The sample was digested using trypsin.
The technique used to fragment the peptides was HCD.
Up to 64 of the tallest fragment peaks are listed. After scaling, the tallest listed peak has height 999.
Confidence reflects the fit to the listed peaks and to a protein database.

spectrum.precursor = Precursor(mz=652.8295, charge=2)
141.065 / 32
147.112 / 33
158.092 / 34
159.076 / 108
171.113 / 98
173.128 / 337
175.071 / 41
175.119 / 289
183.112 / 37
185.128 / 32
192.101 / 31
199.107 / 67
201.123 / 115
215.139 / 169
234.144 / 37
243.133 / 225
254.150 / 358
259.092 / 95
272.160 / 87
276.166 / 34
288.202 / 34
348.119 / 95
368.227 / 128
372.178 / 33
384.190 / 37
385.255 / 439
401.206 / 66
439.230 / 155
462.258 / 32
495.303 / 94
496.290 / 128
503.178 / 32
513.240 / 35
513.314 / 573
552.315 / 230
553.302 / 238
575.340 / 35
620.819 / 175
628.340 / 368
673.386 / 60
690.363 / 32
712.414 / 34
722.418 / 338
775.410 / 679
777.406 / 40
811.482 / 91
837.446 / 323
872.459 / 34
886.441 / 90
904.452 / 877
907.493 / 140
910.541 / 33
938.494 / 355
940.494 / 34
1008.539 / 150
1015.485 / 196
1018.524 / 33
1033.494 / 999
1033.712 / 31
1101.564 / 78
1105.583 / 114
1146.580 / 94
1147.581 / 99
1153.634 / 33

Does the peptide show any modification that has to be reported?
No, nothing to report.

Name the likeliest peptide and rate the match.
ASIEEFDQPLR
Probability: 99%

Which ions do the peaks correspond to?
b2-H2O+ 141.07 | y1-NH3+ 158.09 | b2+ 159.08 | y1+ 175.12 | internal IE-CO 215.14 | internal IE 243.13 | b3-H2O+ 254.15 | internal EE 259.09 | b3+ 272.16 | y2+ 288.20 | y3-NH3+ 368.23 | internal IEE 372.18 | y3+ 385.26 | b4+ 401.21 | y4-H2O+ 495.30 | y4-NH3+ 496.29 | y4+ 513.31 | y5+ 628.34 | y6+ 775.41 | y7-H2O+ 886.44 | y7+ 904.45 | y8-H2O+ 1015.49 | y8+ 1033.49 | y9+ 1146.58 | y9+ isotope 1147.58
Likely co-fragmented peptide: SIPTGQFLVESK, charge 2, m/z 653.36; its peaks: y1+ 147.11 | b2+ 201.12 | y2+ 234.14 | y4+ 462.26 | y5+ 575.34 | y8+ 907.49 | y9+ 1008.54 | y10+ 1105.58